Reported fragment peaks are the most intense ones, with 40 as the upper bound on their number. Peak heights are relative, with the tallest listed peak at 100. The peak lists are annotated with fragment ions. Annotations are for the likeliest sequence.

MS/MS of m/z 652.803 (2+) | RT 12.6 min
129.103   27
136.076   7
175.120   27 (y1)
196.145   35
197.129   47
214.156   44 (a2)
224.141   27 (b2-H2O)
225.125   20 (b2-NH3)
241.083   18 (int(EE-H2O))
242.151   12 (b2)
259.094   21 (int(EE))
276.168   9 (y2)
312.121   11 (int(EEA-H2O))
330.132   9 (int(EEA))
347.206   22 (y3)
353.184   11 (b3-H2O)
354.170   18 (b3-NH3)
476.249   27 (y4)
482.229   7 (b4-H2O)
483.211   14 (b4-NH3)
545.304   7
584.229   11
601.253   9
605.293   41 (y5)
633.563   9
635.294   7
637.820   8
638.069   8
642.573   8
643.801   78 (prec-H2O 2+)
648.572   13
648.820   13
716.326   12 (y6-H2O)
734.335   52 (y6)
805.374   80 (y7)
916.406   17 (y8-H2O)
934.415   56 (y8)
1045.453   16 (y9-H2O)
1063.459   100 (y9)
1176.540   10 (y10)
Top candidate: QLEEAEEEATR [0.99]
Molecular formula: C52H85N15O24 | Share of listed intensity explained: 78% | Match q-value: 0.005 | From protein: Myosin-10 (MYH10, P35580) | Protein positions: 1885-1895 | Species: Homo sapiens | Observed mass: 1303.591 Da

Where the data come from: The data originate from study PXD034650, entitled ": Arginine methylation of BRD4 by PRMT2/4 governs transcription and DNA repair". Organism of origin: Homo sapiens. The study asks how PRMT2/4-mediated arginine methylation regulates BRD4 in transcription and DNA repair. Myc-BRD4 expressed in HEK293T cells was immunoprecipitated, gel-separated and digested to map arginine methylation sites by LC-MS/MS. Cleavage enzyme: trypsin. Mass spectrometer Orbitrap Fusion Lumos, fragmentation HCD.